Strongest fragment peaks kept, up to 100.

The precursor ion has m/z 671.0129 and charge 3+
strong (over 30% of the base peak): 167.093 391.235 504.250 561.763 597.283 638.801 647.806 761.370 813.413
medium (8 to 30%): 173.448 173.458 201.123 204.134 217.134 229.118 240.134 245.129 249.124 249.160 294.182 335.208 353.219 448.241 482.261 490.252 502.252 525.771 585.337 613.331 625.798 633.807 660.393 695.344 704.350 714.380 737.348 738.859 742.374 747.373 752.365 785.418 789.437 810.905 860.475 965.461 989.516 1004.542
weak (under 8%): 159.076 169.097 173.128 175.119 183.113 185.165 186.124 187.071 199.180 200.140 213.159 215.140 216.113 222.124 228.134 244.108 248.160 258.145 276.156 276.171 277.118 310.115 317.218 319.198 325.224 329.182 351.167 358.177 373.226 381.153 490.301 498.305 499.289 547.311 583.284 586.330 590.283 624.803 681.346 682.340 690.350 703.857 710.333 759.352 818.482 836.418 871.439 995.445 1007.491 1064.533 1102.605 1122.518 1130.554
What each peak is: y2 at 294.18, y3 at 391.24, y4 at 490.30, y7 at 818.48, y9 at 1004.54, b2 at 229.12, b4 at 498.31, b5 at 613.33, b6 at 742.37, b7 at 813.41, b8 at 1007.49, b8 2+ at 504.25, b9 at 1122.52, b9 2+ at 561.76, b10 2+ at 597.28, b11 2+ at 647.81, b12 2+ at 704.35, b13 2+ at 761.37, b14 2+ at 810.91, y2-H2O at 276.17, y3-H2O at 373.23, b11-H2O 2+ at 638.80, b12-H2O 2+ at 695.34, b13-H2O 2+ at 752.37, a2 at 201.12, a5 at 585.34, a6 at 714.38, a7 at 785.42, internal DA-CO at 159.08, internal DA at 187.07, internal LN-CO at 200.14, internal TL at 215.14, internal PF-CO at 217.13, internal LN at 228.13, internal PF at 245.13, internal H[Carbamidomethyl]D at 310.12, internal TLN at 329.18, internal AH[Carbamidomethyl]D at 381.15
Proposed peptide: DIIRDEAH[Carbamidomethyl]DATLNVPFK
Match confidence: fairly high
Close rivals: none found
Calculated monoisotopic mass: 2010.0171 Da; Precursor mass error: -0.1 ppm; Explained intensity: 60%; Bond coverage: 13 of 16; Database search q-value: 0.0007; Organism: Fusobacterium nucleatum; Residues the ladder does not order: D1-I2, I3-R4, F16-K17

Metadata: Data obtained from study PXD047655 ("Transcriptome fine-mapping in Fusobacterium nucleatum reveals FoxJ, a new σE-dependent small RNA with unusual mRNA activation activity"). The sample originates from Fusobacterium nucleatum subsp. nucleatum ATCC 23726. The sample: strain: ATCC 23726; material: cells; genome: NZ_CP028109.1. Digest: trypsin. Fragmentation by HCD; spectra measured on Orbitrap Fusion.